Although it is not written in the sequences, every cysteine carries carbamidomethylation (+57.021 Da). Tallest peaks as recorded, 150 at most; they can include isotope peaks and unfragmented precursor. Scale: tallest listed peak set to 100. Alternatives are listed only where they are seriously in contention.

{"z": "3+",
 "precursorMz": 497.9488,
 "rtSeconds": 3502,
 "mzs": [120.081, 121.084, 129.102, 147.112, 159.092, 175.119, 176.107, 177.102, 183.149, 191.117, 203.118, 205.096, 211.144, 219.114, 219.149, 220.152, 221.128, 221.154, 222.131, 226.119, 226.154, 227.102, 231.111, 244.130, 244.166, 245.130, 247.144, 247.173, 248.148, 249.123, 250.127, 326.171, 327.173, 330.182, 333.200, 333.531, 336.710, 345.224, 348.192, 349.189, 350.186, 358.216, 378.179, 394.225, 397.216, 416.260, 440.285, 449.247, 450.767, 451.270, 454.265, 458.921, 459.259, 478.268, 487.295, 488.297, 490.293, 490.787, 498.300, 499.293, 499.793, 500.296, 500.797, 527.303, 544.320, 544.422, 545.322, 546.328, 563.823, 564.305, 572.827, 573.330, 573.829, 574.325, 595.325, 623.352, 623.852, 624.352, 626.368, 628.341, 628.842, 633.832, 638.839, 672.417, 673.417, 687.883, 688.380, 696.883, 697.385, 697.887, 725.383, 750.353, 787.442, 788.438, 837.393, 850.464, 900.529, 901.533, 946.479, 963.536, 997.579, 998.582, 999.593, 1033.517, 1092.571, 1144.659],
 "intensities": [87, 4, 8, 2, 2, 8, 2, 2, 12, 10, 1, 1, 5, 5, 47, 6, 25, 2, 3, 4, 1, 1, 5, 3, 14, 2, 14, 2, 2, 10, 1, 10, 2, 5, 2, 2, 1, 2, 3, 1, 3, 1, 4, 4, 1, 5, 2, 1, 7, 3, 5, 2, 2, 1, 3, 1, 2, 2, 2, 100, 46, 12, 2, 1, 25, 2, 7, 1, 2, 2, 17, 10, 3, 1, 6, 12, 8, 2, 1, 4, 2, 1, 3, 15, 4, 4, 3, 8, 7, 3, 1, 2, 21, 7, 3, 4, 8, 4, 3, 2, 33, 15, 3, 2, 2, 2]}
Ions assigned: y1+ 175.119, y3+ 345.224, y4+ 416.260, y5+ 487.295, y6+ 544.320, y7+ 672.417, y7++ 336.710, y8+ 787.442, y8++ 394.225, y9+ 900.529, y9++ 450.767, y10+ 997.579, y11++ 572.827, y12++ 623.352, y13++ 696.883, b2+ 247.144, b3+ 348.192, y10-H2O++ 490.293, y11-H2O++ 563.823, y13-H2O++ 687.883, b3-H2O+ 330.182, a2+ 219.149, int PL-CO 183.149, int PL 211.144, int FT-CO 221.128, int FT-H2O 231.111, int DK 244.130, int FP 245.130, int FT 249.123, int PLD 326.171, int PLDK 454.265, int TFPL 459.259, immonium F 120.081, immonium F M+1 121.084, a2+ M+1 220.152, a2+ M+2 221.154, int FT-CO M+1 222.131, b2+ M+1 248.148, int FT M+1 250.127, int PLD M+1 327.173, y9++ M+1 451.270, y5+ M+1 488.297, y6+ M+1 545.322, y6+ M+2 546.328, y11++ M+1 573.330, y11++ M+2 573.829, y12++ M+1 623.852, y12++ M+2 624.352, y7+ M+1 673.417, y13-H2O++ M+1 688.380, y13++ M+1 697.385, y13++ M+2 697.887, y9+ M+1 901.533, y10+ M+1 998.582, y10+ M+2 999.593
Interpretation: VFTFPLDKGAAAVR [confident]
PTMs: none
Molecular formula: C70H110N18O18
Explained intensity: 64%
Source protein: Pentraxin family member (LOC127373085, A0A8C4HUZ1)
Position in protein: 25-38
Taxon: Dicentrarchus labrax
Precursor neutral mass: 1490.825 Da

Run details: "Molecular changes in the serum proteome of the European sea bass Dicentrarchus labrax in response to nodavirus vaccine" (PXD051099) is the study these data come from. The sample is from Dicentrarchus labrax. Sample conditions: material: blood serum. Digestion protease: trypsin. Acquisition was done on Orbitrap Exploris 480.